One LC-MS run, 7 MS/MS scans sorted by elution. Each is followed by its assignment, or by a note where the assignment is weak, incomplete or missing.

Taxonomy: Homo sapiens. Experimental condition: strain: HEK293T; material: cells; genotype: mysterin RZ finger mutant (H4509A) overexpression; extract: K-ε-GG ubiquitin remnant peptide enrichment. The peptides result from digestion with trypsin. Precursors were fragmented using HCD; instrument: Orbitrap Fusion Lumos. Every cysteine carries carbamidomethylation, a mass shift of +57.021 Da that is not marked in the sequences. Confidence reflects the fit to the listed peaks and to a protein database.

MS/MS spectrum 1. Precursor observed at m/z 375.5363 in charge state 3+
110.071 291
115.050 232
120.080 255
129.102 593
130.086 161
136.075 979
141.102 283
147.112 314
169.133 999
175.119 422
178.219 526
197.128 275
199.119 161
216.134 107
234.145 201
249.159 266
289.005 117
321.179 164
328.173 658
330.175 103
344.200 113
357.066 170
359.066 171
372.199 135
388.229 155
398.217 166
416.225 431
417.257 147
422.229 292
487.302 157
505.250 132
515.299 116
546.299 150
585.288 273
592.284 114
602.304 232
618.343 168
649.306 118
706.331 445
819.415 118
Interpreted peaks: nothing assigned
Assignment: no confident match

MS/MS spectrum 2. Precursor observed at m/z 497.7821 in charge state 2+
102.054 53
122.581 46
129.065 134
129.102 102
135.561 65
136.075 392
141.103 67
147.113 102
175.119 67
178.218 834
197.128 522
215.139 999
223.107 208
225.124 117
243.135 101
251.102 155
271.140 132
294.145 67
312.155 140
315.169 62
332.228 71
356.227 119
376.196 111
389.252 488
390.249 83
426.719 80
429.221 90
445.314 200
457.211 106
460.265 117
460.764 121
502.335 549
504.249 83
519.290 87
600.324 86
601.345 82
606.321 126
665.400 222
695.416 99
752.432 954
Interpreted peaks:
- 147.113: y1
- 389.252: y2
- 502.335: y3
- 665.400: y4
- 752.432: y5
- 243.135: b2
- 606.321: b5
- 129.102: y1-H2O
- 225.124: b2-H2O
- 312.155: b3-H2O
- 102.054: a1
- 215.139: a2
- 223.107: int. SY-CO
- 251.102: int. SY
- 356.227: int. LK(gg)
- 519.290: int. YLK(gg)
- 136.075: Imm-Y
Assignment: EISYLK(gg)K (fairly high, 85%)
Species: Homo sapiens

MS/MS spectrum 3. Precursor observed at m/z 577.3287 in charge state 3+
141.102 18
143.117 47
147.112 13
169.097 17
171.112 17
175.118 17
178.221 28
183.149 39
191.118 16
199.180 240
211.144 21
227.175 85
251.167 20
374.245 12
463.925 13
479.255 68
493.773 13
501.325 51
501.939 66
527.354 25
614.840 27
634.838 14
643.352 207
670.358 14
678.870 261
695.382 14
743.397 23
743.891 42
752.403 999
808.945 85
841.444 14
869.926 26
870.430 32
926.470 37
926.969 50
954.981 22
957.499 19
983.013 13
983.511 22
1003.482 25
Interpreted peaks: nothing assigned
Assignment: unidentified

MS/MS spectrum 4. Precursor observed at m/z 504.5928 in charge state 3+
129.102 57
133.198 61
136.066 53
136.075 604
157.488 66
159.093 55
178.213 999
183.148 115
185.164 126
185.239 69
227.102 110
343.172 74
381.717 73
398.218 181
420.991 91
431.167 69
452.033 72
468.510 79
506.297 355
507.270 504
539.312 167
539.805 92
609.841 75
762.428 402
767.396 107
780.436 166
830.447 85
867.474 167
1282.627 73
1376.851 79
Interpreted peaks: nothing assigned
Assignment: no reliable match

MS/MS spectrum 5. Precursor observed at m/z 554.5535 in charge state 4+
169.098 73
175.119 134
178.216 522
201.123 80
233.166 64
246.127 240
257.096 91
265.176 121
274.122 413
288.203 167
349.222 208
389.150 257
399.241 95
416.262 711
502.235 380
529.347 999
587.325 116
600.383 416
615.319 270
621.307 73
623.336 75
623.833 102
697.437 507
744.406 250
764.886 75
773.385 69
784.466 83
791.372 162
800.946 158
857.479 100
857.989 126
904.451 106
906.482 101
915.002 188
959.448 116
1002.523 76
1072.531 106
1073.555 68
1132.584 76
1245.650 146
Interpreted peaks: nothing assigned
Assignment: unidentified

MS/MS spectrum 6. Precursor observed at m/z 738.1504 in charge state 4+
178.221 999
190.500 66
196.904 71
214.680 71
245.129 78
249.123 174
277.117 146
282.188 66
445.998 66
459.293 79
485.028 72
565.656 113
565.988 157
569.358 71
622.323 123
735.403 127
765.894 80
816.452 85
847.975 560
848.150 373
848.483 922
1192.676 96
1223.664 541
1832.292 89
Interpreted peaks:
- 459.293: y4
- 1223.664: y11
- 847.975: y15++
- 565.656: y15+++
- 848.150: y23+++
- 277.117: b2
- 249.123: a2
- 622.323: int. PPGLQE
- 565.988: y15+++ 13C
- 848.483: y23+++ 13C
Assignment: EFMPPGLQELIPFVKPAPIEQEPSKK (low, 60%)

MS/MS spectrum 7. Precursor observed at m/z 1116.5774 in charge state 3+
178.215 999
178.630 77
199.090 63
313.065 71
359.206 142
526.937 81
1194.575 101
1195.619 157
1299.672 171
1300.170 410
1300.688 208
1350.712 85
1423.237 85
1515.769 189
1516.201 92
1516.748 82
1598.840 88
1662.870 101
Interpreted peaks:
- 359.206: y3
- 1515.769: y14
- 1662.870: y15
- 1299.672: y23++
- 1300.170: y23++ 13C
Assignment: MITAAYVPLPTYHNLFPDSMTATQLLVPSR (low, 60%)